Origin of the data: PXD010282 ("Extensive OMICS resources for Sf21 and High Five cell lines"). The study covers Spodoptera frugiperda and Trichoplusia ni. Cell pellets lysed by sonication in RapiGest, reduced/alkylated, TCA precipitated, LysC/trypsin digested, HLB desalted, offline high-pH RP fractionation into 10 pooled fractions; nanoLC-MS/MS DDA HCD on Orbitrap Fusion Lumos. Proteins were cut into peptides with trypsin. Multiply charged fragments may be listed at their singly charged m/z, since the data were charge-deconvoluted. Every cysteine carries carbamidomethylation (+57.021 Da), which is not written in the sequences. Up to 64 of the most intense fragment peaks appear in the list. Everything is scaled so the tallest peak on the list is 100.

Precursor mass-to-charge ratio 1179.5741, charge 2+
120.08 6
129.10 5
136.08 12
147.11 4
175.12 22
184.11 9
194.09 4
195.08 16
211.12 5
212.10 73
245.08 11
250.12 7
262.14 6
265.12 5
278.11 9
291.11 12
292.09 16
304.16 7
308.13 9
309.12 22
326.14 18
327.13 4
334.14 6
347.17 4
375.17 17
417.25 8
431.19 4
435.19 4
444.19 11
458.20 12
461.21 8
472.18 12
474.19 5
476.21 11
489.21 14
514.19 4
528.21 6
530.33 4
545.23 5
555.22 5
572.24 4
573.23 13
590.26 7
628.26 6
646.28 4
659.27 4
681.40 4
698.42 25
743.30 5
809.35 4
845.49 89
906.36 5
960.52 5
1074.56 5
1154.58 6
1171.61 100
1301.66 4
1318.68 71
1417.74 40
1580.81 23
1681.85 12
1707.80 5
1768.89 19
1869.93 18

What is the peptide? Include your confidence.
NPNYTSTYVFPNDFPALLER
Match probability: 0.99

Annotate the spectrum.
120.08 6 imm F
129.10 5 none
136.08 12 imm Y
147.11 4 none
175.12 22 y1
184.11 9 a2
194.09 4 b2-H2O
195.08 16 b2-NH3
211.12 5 none
212.10 73 b2
245.08 11 none
250.12 7 int NY-CO
262.14 6 none
265.12 5 int YT
278.11 9 int NY
291.11 12 none
292.09 16 none
304.16 7 y2
308.13 9 b3-H2O
309.12 22 b3-NH3
326.14 18 b3
327.13 4 none
334.14 6 none
347.17 4 none
375.17 17 int PNY
417.25 8 y3
431.19 4 int DFPA
435.19 4 none
444.19 11 none
458.20 12 none
461.21 8 a4
472.18 12 b4-NH3
474.19 5 int FPND
476.21 11 int PNYT
489.21 14 b4
514.19 4 none
528.21 6 none
530.33 4 y4
545.23 5 none
555.22 5 none
572.24 4 b5-H2O
573.23 13 b5-NH3
590.26 7 b5
628.26 6 none
646.28 4 none
659.27 4 b6-H2O
681.40 4 none
698.42 25 y6
743.30 5 none
809.35 4 none
845.49 89 y7
906.36 5 none
960.52 5 y8
1074.56 5 y9
1154.58 6 y10-NH3
1171.61 100 y10
1301.66 4 y11-NH3
1318.68 71 y11
1417.74 40 y12
1580.81 23 y13
1681.85 12 y14
1707.80 5 none
1768.89 19 y15
1869.93 18 y16

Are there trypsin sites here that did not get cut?
It has none.